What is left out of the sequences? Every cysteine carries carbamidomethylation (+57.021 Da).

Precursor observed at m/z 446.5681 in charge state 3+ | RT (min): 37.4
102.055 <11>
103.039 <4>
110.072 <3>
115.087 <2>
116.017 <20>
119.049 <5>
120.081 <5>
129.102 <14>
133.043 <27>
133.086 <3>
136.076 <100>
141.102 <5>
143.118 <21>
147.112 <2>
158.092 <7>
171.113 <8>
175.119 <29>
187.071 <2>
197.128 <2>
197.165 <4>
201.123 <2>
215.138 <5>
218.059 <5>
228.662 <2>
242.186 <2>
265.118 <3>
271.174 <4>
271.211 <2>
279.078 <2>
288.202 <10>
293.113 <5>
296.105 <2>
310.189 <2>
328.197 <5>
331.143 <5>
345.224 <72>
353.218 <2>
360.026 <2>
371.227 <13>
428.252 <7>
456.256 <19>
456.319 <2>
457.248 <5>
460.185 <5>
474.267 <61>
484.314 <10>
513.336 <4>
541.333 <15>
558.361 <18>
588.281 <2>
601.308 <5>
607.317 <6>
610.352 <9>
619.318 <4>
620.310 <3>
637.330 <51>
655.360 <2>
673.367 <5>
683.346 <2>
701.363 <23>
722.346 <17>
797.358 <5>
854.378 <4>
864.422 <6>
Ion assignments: 175.12 y1 +R; 288.20 y2 +L; 345.22 y3 +G; 474.27 y4 +E; 637.33 y5 +Y; 797.36 y6 +C; 854.38 y7 +G; 242.19 b2 +KI; 371.23 b3 +E; 484.31 b4 +I; 541.33 b5 +G; 271.17 b5(2+); 701.36 b6 +C; 864.42 b7 +Y; 158.09 y1-17; 328.20 y3-17; 456.26 y4-18; 619.32 y5-18; 353.22 b3-18; 683.35 b6-18; 456.32 a4; 513.34 a5; 673.37 a6; 143.12 internal-IG-28; 171.11 internal-IG; 187.07 internal-EG; 218.06 internal-GC; 265.12 internal-YE-28; 293.11 internal-YE; 331.14 internal-IGC; 460.19 internal-EIGC; 102.06 immonium E; 133.04 immonium C(cam); 136.08 immonium Y
Interpretation: KIEIGCYEGLR
Match confidence: confident
Mods: only the fixed ones | Elemental formula: C58H96N16O18S | Matched intensity: 78% | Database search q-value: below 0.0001 | Protein: Small ribosomal subunit protein uS13 (rpsM, A0A9R0NRE2) | Residues: 67-77 | Measured neutral mass: 1336.682 Da

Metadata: The biological material was derived from Amycolatopsis mediterranei S699. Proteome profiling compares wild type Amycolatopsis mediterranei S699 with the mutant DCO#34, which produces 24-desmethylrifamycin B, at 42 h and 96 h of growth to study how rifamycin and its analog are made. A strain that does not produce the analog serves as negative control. Cleaved with trypsin. Data were collected on Q Exactive.